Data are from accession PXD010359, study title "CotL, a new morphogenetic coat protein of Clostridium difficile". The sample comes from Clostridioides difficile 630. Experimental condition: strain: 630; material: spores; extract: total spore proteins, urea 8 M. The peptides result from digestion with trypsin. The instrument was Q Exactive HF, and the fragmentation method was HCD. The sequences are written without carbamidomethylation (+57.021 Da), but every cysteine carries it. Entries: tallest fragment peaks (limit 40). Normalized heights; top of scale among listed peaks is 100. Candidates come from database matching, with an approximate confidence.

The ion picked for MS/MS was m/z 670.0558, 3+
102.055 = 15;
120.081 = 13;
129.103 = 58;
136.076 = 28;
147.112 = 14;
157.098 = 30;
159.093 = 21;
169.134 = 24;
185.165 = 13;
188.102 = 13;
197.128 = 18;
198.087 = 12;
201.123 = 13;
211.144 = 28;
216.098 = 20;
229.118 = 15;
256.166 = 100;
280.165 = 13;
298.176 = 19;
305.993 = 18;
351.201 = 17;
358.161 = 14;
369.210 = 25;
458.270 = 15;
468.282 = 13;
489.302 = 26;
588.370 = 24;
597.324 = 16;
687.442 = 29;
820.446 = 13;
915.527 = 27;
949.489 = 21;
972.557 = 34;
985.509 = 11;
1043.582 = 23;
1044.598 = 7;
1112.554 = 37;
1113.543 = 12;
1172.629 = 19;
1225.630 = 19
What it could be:
- GVVIPVTAVEAGPMVVTQIK - 99%
Intensity explained: 69%
Organism: Clostridioides difficile
Ions assigned: {"102.055": "E immonium", "129.103": "a2", "147.112": "y1", "157.098": "b2", "169.134": "internal-PV-CO", "197.128": "internal-PV", "201.123": "internal-VT", "211.144": "internal-IP", "229.118": "internal-VE", "256.166": "b3", "280.165": "internal-PVT-H2O", "298.176": "internal-PVT", "369.210": "internal-PVTA", "458.270": "y8++", "468.282": "internal-PVTAV", "489.302": "y4", "588.370": "y5", "597.324": "internal-PVTAVE", "687.442": "y6", "820.446": "y16++", "915.527": "y8", "972.557": "y9", "1043.582": "y10", "1172.629": "y11"}